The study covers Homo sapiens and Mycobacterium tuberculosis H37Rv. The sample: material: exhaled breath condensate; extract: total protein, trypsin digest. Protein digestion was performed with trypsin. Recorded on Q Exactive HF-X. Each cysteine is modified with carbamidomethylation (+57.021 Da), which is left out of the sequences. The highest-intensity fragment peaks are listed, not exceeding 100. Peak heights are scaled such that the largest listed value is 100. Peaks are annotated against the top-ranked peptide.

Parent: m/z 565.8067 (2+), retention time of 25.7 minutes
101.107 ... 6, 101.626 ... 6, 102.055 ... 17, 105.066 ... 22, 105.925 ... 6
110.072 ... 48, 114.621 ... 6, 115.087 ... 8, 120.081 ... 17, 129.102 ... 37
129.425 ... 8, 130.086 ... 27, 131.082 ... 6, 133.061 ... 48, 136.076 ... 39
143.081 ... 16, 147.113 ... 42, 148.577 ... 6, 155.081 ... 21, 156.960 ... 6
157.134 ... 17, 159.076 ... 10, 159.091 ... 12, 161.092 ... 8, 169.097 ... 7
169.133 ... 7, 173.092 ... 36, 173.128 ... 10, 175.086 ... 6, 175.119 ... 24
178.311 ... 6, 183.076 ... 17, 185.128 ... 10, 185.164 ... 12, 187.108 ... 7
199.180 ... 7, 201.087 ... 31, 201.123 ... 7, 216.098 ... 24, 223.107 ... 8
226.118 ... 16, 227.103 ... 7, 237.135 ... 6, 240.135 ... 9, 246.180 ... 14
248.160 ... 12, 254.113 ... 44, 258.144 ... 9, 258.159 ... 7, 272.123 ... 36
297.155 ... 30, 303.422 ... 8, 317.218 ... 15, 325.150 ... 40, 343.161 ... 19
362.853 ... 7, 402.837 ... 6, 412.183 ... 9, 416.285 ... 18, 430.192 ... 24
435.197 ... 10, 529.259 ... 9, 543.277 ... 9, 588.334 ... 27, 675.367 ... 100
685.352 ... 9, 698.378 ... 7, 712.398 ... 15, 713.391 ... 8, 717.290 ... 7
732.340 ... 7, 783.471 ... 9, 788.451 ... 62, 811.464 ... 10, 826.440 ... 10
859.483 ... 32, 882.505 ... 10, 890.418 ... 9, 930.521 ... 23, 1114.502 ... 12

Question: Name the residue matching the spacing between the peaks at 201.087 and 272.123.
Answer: Subtraction gives 71.036, which matches the residue mass of alanine (A) (71.037).

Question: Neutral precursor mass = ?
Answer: Applying (m/z − 1.00728) × 2 yields 1129.599 Da.

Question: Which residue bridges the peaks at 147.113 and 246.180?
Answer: Here the gap is 99.067, a match for valine (V) with its residue mass of 99.068.

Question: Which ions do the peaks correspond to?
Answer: y1 = 147.113; y2 = 246.180; y3 = 317.218; y4 = 416.285; y6 = 588.334; y7 = 675.367; y8 = 788.451; y9 = 859.483; y10 = 930.521; b2 = 201.087; b3 = 272.123; b4 = 343.161; b6 = 543.277; y1-H2O = 129.102; y1-NH3 = 130.086; b2-H2O = 183.076; b3-H2O = 254.113; b4-H2O = 325.150; a1 = 102.055; a2 = 173.092; int. AA-CO = 115.087; int. AA = 143.081; int. AL-CO = 157.134; int. LS-CO = 173.128; int. AL = 185.128; int. LS = 201.123; int. LSG-H2O = 240.135; int. LSG = 258.144; immonium K = 101.107

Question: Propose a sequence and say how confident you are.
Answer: EAAALSGDVAVK
Probability: 99%

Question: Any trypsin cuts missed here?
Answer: Missed sites: 0.

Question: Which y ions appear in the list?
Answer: y1, y2, y3, y4, y6, y7, y8, y9 and y10.

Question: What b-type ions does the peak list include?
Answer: b2, b3, b4 and b6.

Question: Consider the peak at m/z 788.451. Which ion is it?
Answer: The ion y8 accounts for m/z 788.451: the last 8 residues (LSGDVAVK), charge 1+.